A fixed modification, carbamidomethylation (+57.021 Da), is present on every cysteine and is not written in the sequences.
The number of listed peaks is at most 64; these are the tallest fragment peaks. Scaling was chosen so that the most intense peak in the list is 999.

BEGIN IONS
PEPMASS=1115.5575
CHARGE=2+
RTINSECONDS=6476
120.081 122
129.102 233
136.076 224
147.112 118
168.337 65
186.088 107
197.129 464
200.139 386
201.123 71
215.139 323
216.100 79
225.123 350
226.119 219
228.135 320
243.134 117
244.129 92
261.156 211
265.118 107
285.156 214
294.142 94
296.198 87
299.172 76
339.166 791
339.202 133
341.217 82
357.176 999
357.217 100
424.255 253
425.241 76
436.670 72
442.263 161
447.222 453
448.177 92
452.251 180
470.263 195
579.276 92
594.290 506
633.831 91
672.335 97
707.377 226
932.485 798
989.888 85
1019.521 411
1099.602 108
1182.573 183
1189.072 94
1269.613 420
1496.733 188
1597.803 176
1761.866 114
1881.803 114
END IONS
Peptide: EINIYTGGISYSPQIFGENK (confident)
Mods: none; Elemental formula: C101H152N24O33; Monoisotopic mass: 2229.0954 Da; Bond coverage: 14 of 19; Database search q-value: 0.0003; Neutral mass: 2229.100 Da
Annotated peaks:
mz,ion
120.081,imm F
129.102,y1-H2O
136.076,imm Y
147.112,y1
200.139,int IN-CO
201.123,int IS
215.139,a2
216.100,int TGG
225.123,b2-H2O
226.119,int PQ
228.135,int IN
243.134,b2
244.129,y2-NH3
261.156,y2
265.118,int YT
339.166,b3-H2O
339.202,int PQI
341.217,int INI
357.176,b3
442.263,a4
447.222,y4
452.251,b4-H2O
470.263,b4
594.290,y5
672.335,int PQIFGE
707.377,y6
932.485,y8
1019.521,y9
1182.573,y10
1269.613,y11
1496.733,y14
1597.803,y15

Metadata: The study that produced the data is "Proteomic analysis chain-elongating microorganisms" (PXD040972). Recorded for this sample: organism: Clostridium kluyveri-dominated enrichment culture; material: cell pellet; medium: mineral medium. Proteolysis: trypsin. Instrument: Q Exactive; fragmentation: HCD.